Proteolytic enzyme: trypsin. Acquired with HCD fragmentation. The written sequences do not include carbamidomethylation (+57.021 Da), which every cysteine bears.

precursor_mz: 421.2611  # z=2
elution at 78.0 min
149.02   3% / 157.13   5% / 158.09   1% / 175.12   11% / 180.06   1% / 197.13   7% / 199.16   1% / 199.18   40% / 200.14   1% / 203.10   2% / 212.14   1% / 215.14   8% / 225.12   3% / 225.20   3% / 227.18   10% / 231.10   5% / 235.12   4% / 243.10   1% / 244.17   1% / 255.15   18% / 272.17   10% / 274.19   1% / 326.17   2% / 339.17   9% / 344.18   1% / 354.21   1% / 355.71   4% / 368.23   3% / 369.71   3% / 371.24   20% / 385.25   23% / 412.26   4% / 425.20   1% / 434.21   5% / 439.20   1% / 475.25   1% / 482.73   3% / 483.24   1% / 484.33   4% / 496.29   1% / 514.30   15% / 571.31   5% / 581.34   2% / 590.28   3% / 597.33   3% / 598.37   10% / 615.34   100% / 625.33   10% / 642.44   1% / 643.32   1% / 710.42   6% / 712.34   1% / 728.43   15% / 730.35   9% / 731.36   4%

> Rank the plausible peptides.
1. LLTELPR 99%

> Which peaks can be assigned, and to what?
y1-NH3 = 158.09, y1 = 175.12, internal-LT-H2O = 197.13, a2 = 199.18, internal-TE-CO = 203.10, internal-LT = 215.14, b2 = 227.18, internal-TE = 231.10, y2-NH3 = 255.15, y2 = 272.17, internal-LTE-H2O = 326.17, internal-LTE = 344.18, y6-H2O++ = 355.71, y3-NH3 = 368.23, y3 = 385.25, parent-H2O++ = 412.26, y4-H2O = 496.29, y4 = 514.30, y5-H2O = 597.33, y5 = 615.34, y6-H2O = 710.42, y6 = 728.43

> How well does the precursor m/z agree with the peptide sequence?
m/z (calc) = 421.2607; error = +0.9 ppm.

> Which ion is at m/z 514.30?
At m/z 514.30: y4, corresponding to the last 4 residues (ELPR), charge 1+.